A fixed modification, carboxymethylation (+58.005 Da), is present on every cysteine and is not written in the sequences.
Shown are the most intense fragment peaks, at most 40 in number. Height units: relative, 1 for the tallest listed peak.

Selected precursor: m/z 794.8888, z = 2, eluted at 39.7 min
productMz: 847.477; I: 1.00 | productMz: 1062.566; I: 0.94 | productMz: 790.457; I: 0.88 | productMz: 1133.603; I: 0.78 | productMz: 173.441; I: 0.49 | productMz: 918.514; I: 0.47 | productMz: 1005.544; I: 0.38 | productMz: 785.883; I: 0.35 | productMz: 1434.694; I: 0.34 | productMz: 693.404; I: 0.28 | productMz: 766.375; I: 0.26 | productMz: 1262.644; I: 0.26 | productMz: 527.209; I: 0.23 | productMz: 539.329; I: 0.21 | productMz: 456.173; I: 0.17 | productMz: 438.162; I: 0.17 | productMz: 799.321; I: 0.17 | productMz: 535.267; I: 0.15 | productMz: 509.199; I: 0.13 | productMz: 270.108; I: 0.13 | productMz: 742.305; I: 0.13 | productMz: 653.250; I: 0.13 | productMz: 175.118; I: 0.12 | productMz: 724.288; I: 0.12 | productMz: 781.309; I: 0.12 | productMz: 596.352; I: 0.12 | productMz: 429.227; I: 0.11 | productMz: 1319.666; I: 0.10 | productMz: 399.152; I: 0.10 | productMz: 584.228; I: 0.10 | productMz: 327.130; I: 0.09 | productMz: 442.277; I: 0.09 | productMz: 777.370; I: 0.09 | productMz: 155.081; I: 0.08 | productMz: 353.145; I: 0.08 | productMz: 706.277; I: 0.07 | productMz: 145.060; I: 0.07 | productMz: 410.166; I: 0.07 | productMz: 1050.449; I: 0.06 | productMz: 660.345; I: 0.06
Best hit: GPN[+0.9840]GEAGSAGPPGPPGLR
Assignment confidence: confident, 99%
Other contenders: n/a
Modified residues: deamidation on N3; Molecular formula: C67H105N21O24; Explained intensity: 89%; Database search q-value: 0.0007; Source protein: Collagen alpha-2(I) chain (COL1A2, P08123); Residues: 382-399; Species: Homo sapiens; Precursor neutral mass: 1587.763 Da; Order taken from the database: P15-L17
Peak annotations: {"847.477": "y9", "1062.566": "y12", "790.457": "y8", "1133.603": "y13", "918.514": "y10", "1005.544": "y11", "785.883": "parent-H2O++", "1434.694": "y16", "693.404": "y7", "766.375": "y17++", "1262.644": "y14", "527.209": "b6", "539.329": "y5", "456.173": "b5", "438.162": "b5-H2O", "799.321": "b10", "509.199": "b6-H2O", "270.108": "b3", "742.305": "b9", "653.250": "b8-H2O", "175.118": "y1", "724.288": "b9-H2O", "781.309": "b10-H2O", "596.352": "y6", "1319.666": "y15", "399.152": "internal-PN[+0.9840]GE", "584.228": "b7", "327.130": "b4", "442.277": "y4", "155.081": "b2", "145.060": "internal-GS", "1050.449": "b13", "660.345": "y15++"}

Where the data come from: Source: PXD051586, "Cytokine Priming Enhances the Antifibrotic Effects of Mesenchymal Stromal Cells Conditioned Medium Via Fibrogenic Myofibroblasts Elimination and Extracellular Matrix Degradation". The sample under study is from Homo sapiens. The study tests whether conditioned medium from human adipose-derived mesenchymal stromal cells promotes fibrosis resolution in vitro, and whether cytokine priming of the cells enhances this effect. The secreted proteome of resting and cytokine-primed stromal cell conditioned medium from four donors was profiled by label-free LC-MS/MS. The sample: strain: adipose-derived mesenchymal stromal cells; material: conditioned medium; treatment: none (resting); extract: proteins retained on 3 kDa filter. Cleaved with trypsin. MS instrument: Orbitrap Fusion.